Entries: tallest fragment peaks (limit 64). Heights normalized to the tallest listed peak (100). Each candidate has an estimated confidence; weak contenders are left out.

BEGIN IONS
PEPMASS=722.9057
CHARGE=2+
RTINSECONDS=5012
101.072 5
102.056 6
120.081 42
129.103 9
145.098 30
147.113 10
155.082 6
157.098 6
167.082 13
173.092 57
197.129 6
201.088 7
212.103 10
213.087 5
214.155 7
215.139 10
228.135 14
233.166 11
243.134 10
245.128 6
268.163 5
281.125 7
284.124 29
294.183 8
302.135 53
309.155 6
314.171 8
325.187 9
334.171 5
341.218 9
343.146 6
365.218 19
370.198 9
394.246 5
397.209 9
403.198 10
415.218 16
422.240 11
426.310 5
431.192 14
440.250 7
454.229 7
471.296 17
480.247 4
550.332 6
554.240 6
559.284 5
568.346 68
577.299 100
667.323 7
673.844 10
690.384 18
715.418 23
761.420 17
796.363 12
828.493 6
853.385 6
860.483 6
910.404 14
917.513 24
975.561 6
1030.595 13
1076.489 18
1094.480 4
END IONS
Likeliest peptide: TAELLGVAIPDAFK
Confidence: 99%
Mods: none; Formula: C67H109N15O20; Calculated mass: 1443.7973 Da; Precursor mass error: -0.3 ppm; Bonds covered: 12 of 13; Precursor neutral mass: 1443.797 Da; Order not fixed by the main ion series: T1-A2
Assigned peaks:
- 102.056: E immonium
- 120.081: F immonium
- 129.103: y1-H2O+
- 145.098: a2+
- 147.113: y1+
- 155.082: b2-H2O+
- 157.098: GV internal
- 173.092: b2+
- 201.088: AE internal
- 213.087: PD internal
- 215.139: EL-CO internal
- 228.135: GVA internal
- 243.134: EL internal
- 284.124: b3-H2O+
- 294.183: y2+
- 302.135: b3+
- 314.171: AEL internal
- 341.218: LGVA internal
- 365.218: y3+
- 397.209: b4-H2O+
- 415.218: b4+
- 422.240: y8-NH3++
- 431.192: PDAF internal
- 480.247: y4+
- 559.284: y5-H2O+
- 577.299: y5+
- 690.384: y6+
- 761.420: y7+
- 860.483: y8+
- 917.513: y9+
- 1030.595: y10+

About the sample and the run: The digesting enzyme was trypsin. Which instrument and fragmentation? Q Exactive and HCD.